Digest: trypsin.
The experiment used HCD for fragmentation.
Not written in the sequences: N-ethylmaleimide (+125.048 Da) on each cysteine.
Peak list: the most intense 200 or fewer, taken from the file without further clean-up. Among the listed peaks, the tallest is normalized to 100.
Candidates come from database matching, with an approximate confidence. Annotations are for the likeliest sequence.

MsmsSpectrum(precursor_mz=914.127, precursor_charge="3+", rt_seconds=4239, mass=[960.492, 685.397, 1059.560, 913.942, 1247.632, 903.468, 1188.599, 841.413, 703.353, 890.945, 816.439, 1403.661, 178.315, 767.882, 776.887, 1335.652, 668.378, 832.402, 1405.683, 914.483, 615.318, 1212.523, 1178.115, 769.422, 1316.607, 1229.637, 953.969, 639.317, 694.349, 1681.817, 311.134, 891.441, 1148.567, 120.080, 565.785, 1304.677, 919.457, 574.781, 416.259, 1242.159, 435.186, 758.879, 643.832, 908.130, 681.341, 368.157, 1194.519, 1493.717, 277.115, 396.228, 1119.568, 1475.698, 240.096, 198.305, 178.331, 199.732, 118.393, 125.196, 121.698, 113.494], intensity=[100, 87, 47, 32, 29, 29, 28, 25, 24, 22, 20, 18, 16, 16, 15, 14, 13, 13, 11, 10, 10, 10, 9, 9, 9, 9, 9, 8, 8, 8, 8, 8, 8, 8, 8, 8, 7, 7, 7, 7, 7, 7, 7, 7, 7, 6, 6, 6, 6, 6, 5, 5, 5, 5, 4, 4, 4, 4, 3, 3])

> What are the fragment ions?
416.259 (y4) | 685.397 (y7) | 816.439 (y8) | 903.468 (y9) | 960.492 (y10) | 1059.560 (y11) | 1188.599 (y12) | 1335.652 (y13) | 1493.717 (y15) | 1178.115 (y23++) | 639.317 (b5) | 1148.567 (b10) | 574.781 (b10++) | 1247.632 (b11) | 1405.683 (b13) | 703.353 (b13++) | 776.887 (b14++) | 1681.817 (b15) | 841.413 (b15++) | 890.945 (b16++) | 919.457 (b17++) | 668.378 (y7-NH3) | 240.096 (b2-H2O) | 368.157 (b3-H2O) | 565.785 (b10-H2O++) | 1229.637 (b11-H2O) | 615.318 (b11-H2O++) | 643.832 (b12-H2O++) | 694.349 (b13-H2O++) | 767.882 (b14-H2O++) | 832.402 (b15-H2O++) | 953.969 (b18-H2O++) | 908.130 (p-H2O+++) | 435.186 (internal GTFE) | 120.080 (imm F) | 891.441 (b16++ M+1)

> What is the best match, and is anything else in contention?
EQQPRPPVDTVGTFEVGSMPTAAGLR (very high, 99%)

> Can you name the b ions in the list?
b5, b10, b11, b13, b14, b15, b16 and b17.

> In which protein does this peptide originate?
Complexed with Cdc5 protein Cwf19 (FGENESH: predicted gene_15.24, A0A0K3CQB7, Rhodotorula toruloides), residues 99 to 124.

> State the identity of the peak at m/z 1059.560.
That peak, m/z 1059.560, is y11: the last 11 residues (VGSMPTAAGLR), charge 1+.

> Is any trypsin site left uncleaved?
No, none.